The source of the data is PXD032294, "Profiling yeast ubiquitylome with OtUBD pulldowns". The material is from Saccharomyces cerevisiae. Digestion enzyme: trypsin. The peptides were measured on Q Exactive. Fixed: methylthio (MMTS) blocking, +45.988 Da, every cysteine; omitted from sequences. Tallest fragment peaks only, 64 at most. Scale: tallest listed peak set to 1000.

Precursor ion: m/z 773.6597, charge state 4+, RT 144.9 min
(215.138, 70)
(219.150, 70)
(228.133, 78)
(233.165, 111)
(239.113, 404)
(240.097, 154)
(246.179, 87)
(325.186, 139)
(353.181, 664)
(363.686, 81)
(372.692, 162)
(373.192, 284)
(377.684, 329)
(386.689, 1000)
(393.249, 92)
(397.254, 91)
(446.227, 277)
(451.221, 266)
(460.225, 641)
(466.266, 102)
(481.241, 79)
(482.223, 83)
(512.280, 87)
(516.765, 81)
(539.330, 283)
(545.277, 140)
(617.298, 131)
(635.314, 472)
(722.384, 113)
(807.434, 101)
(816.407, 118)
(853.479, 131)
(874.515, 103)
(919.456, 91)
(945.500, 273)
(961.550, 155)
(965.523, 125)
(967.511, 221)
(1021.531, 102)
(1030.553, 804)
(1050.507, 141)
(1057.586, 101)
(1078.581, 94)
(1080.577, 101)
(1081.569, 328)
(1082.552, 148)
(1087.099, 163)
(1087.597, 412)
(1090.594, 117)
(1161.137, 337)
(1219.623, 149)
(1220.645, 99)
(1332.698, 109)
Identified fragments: 228.133 = int(LN), 239.113 = b2, 246.179 = y2, 377.684 = b7-H2O^2, 386.689 = b7^2, 393.249 = y3, 451.221 = b8-H2O^2, 460.225 = b8^2, 481.241 = b4, 516.765 = b9^2, 545.277 = b10^2, 617.298 = b6-H2O, 635.314 = b6, 722.384 = y12-NH3^2, 816.407 = b15^2, 874.515 = y7, 945.500 = y16^2, 961.550 = y8, 1030.553 = y18^2, 1078.581 = y19-NH3^2, 1087.099 = y19^2, 1087.597 = y19^2 isotope, 1090.594 = y9, 1219.623 = y10, 1220.645 = y21-NH3^2, 1332.698 = y11
Sequences that fit: {"HTELPGHFIGLNTVDKLEESPLRDFVK": 0.99}
Modifications: none
Explained intensity: 59%
Bonds covered: 16 of 26
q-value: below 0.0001
Source protein: Acetyl-CoA carboxylase (ACC1, Q00955)
Location: 25-51
Taxon: Saccharomyces cerevisiae
Neutral mass: 3090.610 Da
Residues whose order the peaks leave open: H1-T2, E3-L4, P5-G6, N12-D15, P21-D24, V26-K27